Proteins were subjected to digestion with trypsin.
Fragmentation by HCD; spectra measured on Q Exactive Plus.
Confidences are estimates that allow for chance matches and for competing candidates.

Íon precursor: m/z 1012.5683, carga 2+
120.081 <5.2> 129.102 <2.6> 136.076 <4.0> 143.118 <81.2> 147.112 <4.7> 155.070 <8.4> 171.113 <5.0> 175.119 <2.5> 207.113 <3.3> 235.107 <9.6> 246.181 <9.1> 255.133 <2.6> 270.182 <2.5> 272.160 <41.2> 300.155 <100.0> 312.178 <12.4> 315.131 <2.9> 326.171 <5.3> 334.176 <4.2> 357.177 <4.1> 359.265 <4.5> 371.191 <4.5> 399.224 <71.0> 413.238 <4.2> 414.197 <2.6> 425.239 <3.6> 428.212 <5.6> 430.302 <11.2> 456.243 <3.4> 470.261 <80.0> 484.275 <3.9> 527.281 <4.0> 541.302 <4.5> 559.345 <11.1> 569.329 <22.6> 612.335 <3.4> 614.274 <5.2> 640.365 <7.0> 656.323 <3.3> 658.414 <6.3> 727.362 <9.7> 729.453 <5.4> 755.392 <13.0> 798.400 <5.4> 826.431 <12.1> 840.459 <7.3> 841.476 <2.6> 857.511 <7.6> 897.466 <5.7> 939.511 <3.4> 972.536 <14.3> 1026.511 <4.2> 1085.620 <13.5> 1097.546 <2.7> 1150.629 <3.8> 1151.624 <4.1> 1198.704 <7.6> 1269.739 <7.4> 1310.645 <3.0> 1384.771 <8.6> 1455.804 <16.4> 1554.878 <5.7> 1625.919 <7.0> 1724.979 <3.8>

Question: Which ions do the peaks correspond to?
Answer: y_1 +K (147.11), y_2 +V (246.18), y_3 +I (359.27), y_4 +A (430.30), y_5 +E (559.35), y_6 +V (658.41), y_7 +A (729.45), y_8 +Q (857.51), y_9 +D (972.54), y_10 +L (1085.62), y_11 +L (1198.70), y_12 +A (1269.74), y_13 +D (1384.77), y_14 +A (1455.80), y_15 +V (1554.88), y_16 +A (1625.92), y_17 +V (1724.98), b_1 +(+57.02)-I (171.11), b_2 +E (300.16), b_3 +V (399.22), b_4 +A (470.26), b_5 +V (569.33), b_6 +A (640.37), b_7 +D (755.39), b_8 +A (826.43), b_9 +L (939.51), y_1-H2O (129.10), a_1 (143.12), a_2 (272.16), internal VAV (270.18), internal DQA (315.13), internal LDQ (357.18), internal ADAL (371.19), internal DALL (413.24), internal DQAV (414.20), internal LDQA (428.21)

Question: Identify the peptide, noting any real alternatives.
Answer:
* (+57.02)-IEVAVADALLDQAVEAIVK (very likely, 90%)

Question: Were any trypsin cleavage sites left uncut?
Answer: No missed cleavages.

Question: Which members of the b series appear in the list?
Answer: b1, b2, b3, b4, b5, b6, b7, b8 and b9.

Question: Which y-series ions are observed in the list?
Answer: y1, y2, y3, y4, y5, y6, y7, y8, y9, y10, y11, y12, y13, y14, y15, y16 and y17.

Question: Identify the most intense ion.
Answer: The annotation at m/z 300.155 is b_2, which stands for the first 2 residues (IE), charge 1+.